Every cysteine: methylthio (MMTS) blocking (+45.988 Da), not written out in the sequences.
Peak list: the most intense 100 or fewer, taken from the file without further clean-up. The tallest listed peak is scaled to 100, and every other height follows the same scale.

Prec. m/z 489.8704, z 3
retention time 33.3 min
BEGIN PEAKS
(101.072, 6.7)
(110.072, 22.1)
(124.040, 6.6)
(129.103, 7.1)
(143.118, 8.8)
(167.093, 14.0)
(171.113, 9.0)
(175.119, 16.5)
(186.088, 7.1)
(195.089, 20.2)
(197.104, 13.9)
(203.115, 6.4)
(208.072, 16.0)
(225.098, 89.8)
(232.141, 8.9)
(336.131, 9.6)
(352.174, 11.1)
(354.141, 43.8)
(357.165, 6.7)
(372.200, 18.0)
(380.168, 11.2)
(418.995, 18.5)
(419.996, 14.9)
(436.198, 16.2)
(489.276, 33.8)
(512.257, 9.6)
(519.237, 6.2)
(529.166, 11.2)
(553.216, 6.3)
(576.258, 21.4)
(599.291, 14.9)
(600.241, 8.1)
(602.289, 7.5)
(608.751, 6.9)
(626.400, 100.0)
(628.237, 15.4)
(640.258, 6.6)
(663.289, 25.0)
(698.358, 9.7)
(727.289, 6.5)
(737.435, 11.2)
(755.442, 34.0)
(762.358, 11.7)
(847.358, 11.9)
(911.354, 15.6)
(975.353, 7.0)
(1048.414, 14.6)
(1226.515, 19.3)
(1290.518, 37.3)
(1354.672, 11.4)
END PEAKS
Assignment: IGQGHCVSGM(ox)GM(ox)GR 90%
PTMs: oxidation on M10 and oxidation on M12; Theoretical neutral mass: 1466.5887 Da; Error: +0.5 ppm; Explained intensity: 30%; Bonds covered: 7 of 13; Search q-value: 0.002; Protein's organism: Mus musculus
Fragment assignments:
| m/z | ion |
|---|---|
| 175.119 | y1+ |
| 232.141 | y2+ |
| 436.198 | y4+ |
| 640.258 | y6+ |
| 727.289 | y7+ |
| 975.353 | y9+ |
| 171.113 | b2+ |
| 372.200 | y4-CH4SO+ |
| 519.237 | y5-CH4SO+ |
| 576.258 | y6-CH4SO+ |
| 663.289 | y7-CH4SO+ |
| 762.358 | y8-CH4SO+ |
| 911.354 | y9-CH4SO+ |
| 1048.414 | y10-CH4SO+ |
| 1290.518 | y13-CH4SO+ |
| 143.118 | a2+ |
| 101.072 | imm Q |
| 110.072 | imm H |

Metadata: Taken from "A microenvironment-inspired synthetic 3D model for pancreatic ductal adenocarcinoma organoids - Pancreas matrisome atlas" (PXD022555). Sample from Mus musculus. Conditions of this sample: strain: C57BL/6; material: pancreas; health: normal; extract: extracellular matrix proteins. Enzyme used for proteolysis: trypsin. Analysis was carried out on Q Exactive HF-X.